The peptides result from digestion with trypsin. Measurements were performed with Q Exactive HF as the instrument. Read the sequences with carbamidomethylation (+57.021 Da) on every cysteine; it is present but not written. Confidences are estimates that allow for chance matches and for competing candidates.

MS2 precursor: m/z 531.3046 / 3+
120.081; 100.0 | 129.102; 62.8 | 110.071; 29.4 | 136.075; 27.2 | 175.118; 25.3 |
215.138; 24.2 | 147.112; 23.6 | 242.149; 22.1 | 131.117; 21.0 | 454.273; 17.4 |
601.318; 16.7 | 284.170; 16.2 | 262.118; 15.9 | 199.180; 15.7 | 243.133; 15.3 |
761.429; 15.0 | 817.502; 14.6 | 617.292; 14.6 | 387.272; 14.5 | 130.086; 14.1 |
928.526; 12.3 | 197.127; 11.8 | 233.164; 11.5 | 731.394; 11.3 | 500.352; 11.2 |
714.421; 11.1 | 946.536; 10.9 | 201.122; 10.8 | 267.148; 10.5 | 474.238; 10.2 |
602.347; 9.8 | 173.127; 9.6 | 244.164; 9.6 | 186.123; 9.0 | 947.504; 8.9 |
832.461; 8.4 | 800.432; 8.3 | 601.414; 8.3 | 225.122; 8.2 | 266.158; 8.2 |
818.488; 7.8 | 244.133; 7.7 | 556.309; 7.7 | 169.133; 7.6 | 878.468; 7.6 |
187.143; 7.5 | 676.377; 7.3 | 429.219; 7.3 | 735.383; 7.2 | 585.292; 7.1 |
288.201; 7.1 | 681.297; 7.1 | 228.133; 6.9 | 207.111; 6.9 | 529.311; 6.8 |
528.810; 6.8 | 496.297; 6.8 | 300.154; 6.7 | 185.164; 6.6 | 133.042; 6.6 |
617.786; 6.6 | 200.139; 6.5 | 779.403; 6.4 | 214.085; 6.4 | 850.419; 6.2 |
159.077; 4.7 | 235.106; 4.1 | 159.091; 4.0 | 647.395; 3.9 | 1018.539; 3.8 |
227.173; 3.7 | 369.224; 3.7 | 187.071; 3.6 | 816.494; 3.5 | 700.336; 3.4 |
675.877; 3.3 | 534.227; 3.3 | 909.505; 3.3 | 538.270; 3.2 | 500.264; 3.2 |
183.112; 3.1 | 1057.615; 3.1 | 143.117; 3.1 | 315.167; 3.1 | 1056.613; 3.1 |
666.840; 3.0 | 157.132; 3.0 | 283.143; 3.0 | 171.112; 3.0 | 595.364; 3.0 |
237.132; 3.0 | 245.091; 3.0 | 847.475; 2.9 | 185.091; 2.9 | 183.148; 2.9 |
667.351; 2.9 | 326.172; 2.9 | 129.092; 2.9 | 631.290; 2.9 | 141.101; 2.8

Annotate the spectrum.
{"120.081": "imm F", "129.102": "y1-H2O", "110.071": "imm H", "147.112": "y1", "242.149": "b2", "454.273": "y4", "284.170": "y2", "130.086": "y1-NH3", "928.526": "y8", "731.394": "y12-NH3++", "714.421": "y6", "602.347": "y10++", "225.122": "b2-NH3", "266.158": "y2-H2O", "878.468": "b7", "529.311": "y9++ 13C", "528.810": "y9++", "779.403": "b6", "675.877": "y11++", "1057.615": "y9 13C", "1056.613": "y9"}

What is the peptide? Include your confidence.
LQFFKDVLFGIHK
Confidence in the match: 99%

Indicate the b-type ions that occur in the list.
b2, b6 and b7.